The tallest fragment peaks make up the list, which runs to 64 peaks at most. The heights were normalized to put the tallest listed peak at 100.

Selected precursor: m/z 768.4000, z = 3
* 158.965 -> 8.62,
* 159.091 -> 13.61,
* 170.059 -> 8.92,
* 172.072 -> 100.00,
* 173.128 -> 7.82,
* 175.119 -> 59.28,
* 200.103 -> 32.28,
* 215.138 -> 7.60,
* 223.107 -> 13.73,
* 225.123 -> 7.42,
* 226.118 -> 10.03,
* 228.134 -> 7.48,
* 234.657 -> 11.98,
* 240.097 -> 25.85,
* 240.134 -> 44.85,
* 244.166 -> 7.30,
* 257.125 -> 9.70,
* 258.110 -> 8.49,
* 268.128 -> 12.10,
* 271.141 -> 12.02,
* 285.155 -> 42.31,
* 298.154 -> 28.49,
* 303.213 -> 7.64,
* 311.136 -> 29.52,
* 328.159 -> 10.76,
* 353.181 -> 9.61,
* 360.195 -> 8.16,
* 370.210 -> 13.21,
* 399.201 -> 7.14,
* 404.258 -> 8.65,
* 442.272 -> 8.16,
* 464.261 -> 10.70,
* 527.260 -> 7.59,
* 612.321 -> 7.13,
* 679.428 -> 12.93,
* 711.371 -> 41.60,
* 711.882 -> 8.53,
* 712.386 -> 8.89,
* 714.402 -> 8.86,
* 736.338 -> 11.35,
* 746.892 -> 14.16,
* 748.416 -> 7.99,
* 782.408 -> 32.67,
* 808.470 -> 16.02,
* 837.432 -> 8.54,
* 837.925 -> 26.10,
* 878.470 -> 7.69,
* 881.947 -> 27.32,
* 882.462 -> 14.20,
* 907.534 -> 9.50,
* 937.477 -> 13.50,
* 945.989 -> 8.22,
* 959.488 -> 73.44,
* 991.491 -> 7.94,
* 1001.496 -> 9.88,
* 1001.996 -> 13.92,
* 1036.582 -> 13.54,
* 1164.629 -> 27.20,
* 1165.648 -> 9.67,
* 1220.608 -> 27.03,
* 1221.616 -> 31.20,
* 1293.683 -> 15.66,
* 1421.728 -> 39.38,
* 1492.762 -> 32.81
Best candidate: (carb)-QLQQAQAAGAEQEVEKFTKR (0.99)
PTMs: carbamylation on the N-terminus
Calculated mass: 2302.1666 Da
Explained intensity: 61%
Bond coverage: 17 of 19
Organism: Homo sapiens
Order taken from the database: G9-A10, K16-F17
Peak labels:
m/z 172.07: b1
m/z 175.12: y1
m/z 200.10: QA internal
m/z 240.10: EQ-H2O internal
m/z 257.13: QQ internal
m/z 258.11: EQ internal
m/z 268.13: b2-NH3
m/z 271.14: AQA internal
m/z 285.16: b2
m/z 303.21: y2
m/z 328.16: QQA internal
m/z 370.21: LQQ internal
m/z 399.20: QAQA internal
m/z 404.26: y3
m/z 612.32: b5
m/z 679.43: y5
m/z 711.37: y12(2+)
m/z 746.89: y13(2+)
m/z 782.41: y14(2+)
m/z 808.47: y6
m/z 837.43: y15-H2O(2+)
m/z 837.93: y15-NH3(2+)
m/z 881.95: y16(2+)
m/z 907.53: y7
m/z 937.48: y17-NH3(2+)
m/z 945.99: y17(2+)
m/z 1001.50: y18-NH3(2+)
m/z 1002.00: y18-NH3(2+) iso1
m/z 1036.58: y8
m/z 1164.63: y9
m/z 1293.68: y10
m/z 1421.73: y12
m/z 1492.76: y13

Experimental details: The origin of the sample is Homo sapiens. Sample conditions: material: lung tissue; clinical group: lung squamous cell carcinoma tumor; method: label-free LC-MS/MS, Q Exactive, basic reversed-phase fractionation; fraction: bRPLC fraction 12. The peptides come from proteins digested with trypsin. Fragmentation method: HCD.